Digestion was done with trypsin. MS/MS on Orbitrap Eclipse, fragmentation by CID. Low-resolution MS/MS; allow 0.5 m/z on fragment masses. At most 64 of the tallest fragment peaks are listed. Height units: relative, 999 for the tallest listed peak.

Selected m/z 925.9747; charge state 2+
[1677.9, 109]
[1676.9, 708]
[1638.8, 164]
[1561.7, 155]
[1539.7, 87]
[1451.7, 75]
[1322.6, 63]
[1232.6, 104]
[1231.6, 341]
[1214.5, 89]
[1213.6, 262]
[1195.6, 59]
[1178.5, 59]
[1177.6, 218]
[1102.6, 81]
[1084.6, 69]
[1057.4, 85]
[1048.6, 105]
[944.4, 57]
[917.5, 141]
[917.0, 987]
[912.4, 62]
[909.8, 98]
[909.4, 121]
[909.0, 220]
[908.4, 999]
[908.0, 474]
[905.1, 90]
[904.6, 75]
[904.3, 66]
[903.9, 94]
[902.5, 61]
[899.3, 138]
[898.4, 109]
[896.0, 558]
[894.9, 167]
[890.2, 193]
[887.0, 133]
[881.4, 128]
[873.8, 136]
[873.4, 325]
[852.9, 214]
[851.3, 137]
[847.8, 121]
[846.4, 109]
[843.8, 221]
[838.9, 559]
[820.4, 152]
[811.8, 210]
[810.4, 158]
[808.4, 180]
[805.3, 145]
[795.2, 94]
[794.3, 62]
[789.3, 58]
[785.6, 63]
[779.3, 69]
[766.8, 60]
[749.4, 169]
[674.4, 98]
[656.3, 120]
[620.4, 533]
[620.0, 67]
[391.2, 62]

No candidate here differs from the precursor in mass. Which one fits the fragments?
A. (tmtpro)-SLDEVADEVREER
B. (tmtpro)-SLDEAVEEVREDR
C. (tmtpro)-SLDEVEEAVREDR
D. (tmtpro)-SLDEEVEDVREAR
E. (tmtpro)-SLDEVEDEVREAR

B - (tmtpro)-SLDEAVEEVREDR.

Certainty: almost certain, 99%
Annotated peaks: 620.4 is b3, 656.3 is y5-H2O, 674.4 is y5, 749.4 is b4, 820.4 is b5, 838.9 is b12^2, 902.5 is b6-NH3, 917.0 is precursor-H2O^2, 1048.6 is b7, 1084.6 is y9-H2O, 1102.6 is y9, 1177.6 is b8, 1178.5 is b8 iso1, 1213.6 is y10-H2O, 1214.5 is y10-H2O iso1, 1231.6 is y10, 1232.6 is y10 iso1, 1561.7 is b11, 1676.9 is b12, 1677.9 is b12 iso1